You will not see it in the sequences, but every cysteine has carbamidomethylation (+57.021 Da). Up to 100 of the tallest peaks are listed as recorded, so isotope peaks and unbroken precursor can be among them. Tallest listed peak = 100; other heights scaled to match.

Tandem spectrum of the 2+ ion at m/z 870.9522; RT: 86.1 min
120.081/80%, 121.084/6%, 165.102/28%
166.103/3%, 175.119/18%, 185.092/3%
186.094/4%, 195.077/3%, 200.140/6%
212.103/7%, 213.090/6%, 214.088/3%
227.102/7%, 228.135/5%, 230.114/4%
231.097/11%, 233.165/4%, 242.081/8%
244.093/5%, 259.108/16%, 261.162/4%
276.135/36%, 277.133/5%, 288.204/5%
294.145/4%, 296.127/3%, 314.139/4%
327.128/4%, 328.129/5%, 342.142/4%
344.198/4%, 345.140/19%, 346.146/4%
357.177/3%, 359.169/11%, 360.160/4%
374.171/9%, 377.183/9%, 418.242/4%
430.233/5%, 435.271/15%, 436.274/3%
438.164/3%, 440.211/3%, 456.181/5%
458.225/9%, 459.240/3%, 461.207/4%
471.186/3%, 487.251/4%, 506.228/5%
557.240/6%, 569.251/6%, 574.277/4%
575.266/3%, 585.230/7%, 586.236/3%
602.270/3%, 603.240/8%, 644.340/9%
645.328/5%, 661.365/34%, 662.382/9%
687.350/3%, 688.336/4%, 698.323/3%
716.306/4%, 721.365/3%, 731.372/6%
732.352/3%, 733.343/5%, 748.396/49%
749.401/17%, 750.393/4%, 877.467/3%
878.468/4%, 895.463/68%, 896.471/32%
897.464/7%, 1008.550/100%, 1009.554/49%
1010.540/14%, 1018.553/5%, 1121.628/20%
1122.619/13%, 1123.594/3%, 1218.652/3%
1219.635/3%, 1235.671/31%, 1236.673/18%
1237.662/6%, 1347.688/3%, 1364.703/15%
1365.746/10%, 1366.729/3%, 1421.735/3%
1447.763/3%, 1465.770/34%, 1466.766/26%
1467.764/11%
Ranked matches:
  FQTENILFSPEFLR	99%
Chemical formula: C82H121N19O23
Monoisotopic mass: 1739.8883 Da
Error: +0.9 ppm
Matched intensity: 77%
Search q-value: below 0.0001
Neutral mass: 1739.890 Da
Residues the ladder does not order: F1-Q2, P10-E11
Labelled peaks: imm(F) (120.081); imm(F) M+1 (121.084); y1 (175.119); internal SP (185.092); internal NI-CO (200.140); internal QT-H2O (212.103); internal PE (227.102); internal NI (228.135); internal QT (230.114); internal TE (231.097); internal EN (244.093); b2-NH3 (259.108); b2 (276.135); y2 (288.204); internal TEN-H2O (327.128); internal TEN (345.140); internal TEN M+1 (346.146); internal ENI (357.177); b3-H2O (359.169); b3-NH3 (360.160); internal PEF (374.171); b3 (377.183); y3-NH3 (418.242); y3 (435.271); y3 M+1 (436.274); internal TENI (458.225); internal PEFL (487.251); b4 (506.228); b5-NH3 (603.240); y5-NH3 (644.340); y5 (661.365); y6-NH3 (731.372); b6 (733.343); y6 (748.396); y6 M+1 (749.401); y7-H2O (877.467); y7-H2O M+1 (878.468); y7 (895.463); y7 M+1 (896.471); y8 (1008.550); y8 M+1 (1009.554); y9 (1121.628); y10-NH3 (1218.652); y10 (1235.671); y10 M+1 (1236.673); y11-NH3 (1347.688); y11 (1364.703); y12-H2O (1447.763); y12 (1465.770); y12 M+1 (1466.766); y12 M+2 (1467.764)

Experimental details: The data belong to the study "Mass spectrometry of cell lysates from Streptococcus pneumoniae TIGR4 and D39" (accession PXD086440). Organisms in this study: Streptococcus pneumoniae TIGR4 and Streptococcus pneumoniae D39. Sample conditions: strain: D39; genotype: wild type; material: cell lysate; extract: size-exclusion fractions 4-5, >10 kDa, SDS-PAGE band. Protease for the digest: trypsin. Tandem mass spectra were obtained on Q Exactive HF.